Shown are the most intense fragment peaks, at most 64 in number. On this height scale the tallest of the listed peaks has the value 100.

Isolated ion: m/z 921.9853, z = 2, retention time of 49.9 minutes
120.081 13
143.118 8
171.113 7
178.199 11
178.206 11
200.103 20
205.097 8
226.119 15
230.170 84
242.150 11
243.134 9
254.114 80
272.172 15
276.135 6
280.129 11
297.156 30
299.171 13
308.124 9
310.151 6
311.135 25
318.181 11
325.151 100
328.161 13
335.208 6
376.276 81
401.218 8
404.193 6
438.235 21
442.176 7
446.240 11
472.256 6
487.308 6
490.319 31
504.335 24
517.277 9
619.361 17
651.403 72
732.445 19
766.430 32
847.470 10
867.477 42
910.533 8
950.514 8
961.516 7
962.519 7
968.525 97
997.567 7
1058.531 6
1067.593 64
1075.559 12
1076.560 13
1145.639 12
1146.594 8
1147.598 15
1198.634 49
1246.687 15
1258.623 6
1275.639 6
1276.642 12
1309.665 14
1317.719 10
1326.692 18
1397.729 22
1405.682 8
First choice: FGIQAQMVTTDFQK[+229.1629]
P(correct): 99%
Chemical formula: C80[13C]4H132N19[15N]O24S
Calculated monoisotopic mass: 1841.9549 Da
Explained intensity: 55%
Backbone bonds with an ion: 12 of 13
Source protein: Proteasome subunit beta type-3 (Psmb3, Q9R1P1)
Residues: 28-41
Order not shown by the fragments: F1-G2
Peak annotations: y(6)+ = 968.525; cleaved tag = 230.170; y(1)+ = 376.276; y(3)+ = 651.403; y(7)+ = 1067.593; y(8)+ = 1198.634; y(5)+ = 867.477; y(4)+ = 766.430; y(2)+ = 504.335; y(10)+ = 1397.729; int. QA = 200.103; y(9)+ = 1326.692; y(9)-NH3+ = 1309.665; F immonium = 120.081; int. QAQ = 328.161; int. GIQ = 299.171; b(4)+ = 446.240; b(3)+ = 318.181; int. IQ = 242.150; b(5)+ = 517.277; b(2)+ = 205.097; int. GI-CO = 143.118; y(6)-H2O+ = 950.514; int. GI = 171.113; y(2)-NH3+ = 487.308; int. FQ = 276.135

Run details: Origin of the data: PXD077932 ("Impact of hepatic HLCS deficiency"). The sample comes from Mus musculus. Recorded for this sample: run type: fraction series; material: liver; genotype: Hlcs floxed; time: 24 h fasted; tmt mix: eGFP-injected control and iCre-injected Hlcs liver knockout; fraction: 2. The protein sample was treated with trypsin for digestion. Fragment spectra were generated by HCD and measured on Orbitrap Fusion Lumos.